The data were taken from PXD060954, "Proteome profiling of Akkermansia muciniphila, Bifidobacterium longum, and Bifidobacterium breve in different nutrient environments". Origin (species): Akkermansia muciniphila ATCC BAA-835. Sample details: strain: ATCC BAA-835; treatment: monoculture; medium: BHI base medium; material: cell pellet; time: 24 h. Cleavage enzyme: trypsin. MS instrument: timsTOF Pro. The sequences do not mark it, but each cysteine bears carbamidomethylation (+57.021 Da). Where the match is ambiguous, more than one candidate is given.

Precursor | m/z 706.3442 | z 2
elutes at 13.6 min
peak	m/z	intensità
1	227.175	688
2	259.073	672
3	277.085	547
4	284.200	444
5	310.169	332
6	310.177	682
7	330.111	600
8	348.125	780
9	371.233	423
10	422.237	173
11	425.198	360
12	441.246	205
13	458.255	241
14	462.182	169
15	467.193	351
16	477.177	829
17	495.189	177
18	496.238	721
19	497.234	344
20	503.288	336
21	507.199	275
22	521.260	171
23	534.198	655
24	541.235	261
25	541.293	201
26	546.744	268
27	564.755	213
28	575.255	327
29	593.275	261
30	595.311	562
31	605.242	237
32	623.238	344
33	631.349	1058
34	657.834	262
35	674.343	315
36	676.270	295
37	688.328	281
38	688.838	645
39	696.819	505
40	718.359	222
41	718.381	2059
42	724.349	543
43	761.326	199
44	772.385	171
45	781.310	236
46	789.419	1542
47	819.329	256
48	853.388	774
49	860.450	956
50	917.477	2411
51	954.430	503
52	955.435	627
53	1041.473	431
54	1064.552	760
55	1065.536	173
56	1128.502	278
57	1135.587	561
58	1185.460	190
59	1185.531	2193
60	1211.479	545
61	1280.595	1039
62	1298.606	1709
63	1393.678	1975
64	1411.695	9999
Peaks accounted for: {"y2 +YK": 310.18, "y3 +D": 425.20, "y4 +A": 496.24, "y5 +V": 595.31, "y6 +E": 724.35, "y7 +E": 853.39, "y8 +T": 954.43, "y9 +S": 1041.47, "y10 +S": 1128.50, "y10^2": 564.76, "y11 +G": 1185.53, "y11^2": 593.28, "y12 +L": 1298.61, "b2 +LL": 227.18, "b3 +G": 284.20, "b4 +S": 371.23, "b5 +S": 458.26, "y12-18": 1280.60, "b6-18": 541.29, "precursor": 1411.70}
Proposed peptide: LLGSSTEEVADYK
Probability: 0.90
Competing matches: -
Elemental formula: C61H98N14O24; Calculated monoisotopic mass: 1410.6878 Da; Precursor error: -9.9 ppm; Backbone bonds with an ion: 11 of 12; Neutral mass: 1410.674 Da